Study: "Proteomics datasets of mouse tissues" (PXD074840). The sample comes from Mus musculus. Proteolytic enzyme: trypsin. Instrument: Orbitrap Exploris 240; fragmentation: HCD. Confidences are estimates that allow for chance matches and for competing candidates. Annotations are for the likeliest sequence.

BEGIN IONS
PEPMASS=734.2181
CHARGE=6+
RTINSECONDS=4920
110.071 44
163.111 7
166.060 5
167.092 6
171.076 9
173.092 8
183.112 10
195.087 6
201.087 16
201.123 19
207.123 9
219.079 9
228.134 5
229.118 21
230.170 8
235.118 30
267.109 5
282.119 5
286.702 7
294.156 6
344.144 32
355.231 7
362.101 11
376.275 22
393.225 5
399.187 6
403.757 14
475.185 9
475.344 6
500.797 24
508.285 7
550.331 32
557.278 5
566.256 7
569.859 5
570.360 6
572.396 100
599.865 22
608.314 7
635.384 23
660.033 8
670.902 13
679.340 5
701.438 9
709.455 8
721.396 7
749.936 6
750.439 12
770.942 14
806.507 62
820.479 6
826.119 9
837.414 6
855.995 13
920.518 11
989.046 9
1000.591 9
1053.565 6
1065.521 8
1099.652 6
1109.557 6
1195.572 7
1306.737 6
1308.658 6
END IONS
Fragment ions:
376.28	y1
475.34	y2
572.40	y3
286.70	y3++
709.46	y4
355.23	y4++
806.51	y5
403.76	y5++
1000.59	y7
500.80	y7++
1099.65	y8
550.33	y8++
599.87	y9++
635.38	y10++
670.90	y11++
770.94	y13++
820.48	y14++
856.00	y15++
920.52	y16++
989.05	y17++
1053.57	y18++
826.12	y22+++
229.12	b2
344.14	b3
475.19	b4
1195.57	b11
1308.66	b12
201.12	a2
167.09	GH-CO internal
173.09	TA internal
195.09	GH internal
201.09	AE internal
207.12	HP-CO internal
228.13	LN internal
235.12	HP internal
267.11	EH internal
282.12	SGH internal
294.16	VGH internal
362.10	DDM internal
393.23	VVGH internal
110.07	Imm-H
230.17	cleaved tag
Peptide call: IDDMLNVSGHLLSTAEVESALVEHEAVAEAAVVGHPHPVK[TMT6plex]
Match probability: 99%
Close rivals: none close
Chemical formula: C190[13C]4H312N51[15N]O62S; Monoisotopic mass: 4399.2685 Da; Error: -0.8 ppm; Backbone bonds with an ion: 22 of 39; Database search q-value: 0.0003; Observed mass: 4399.265 Da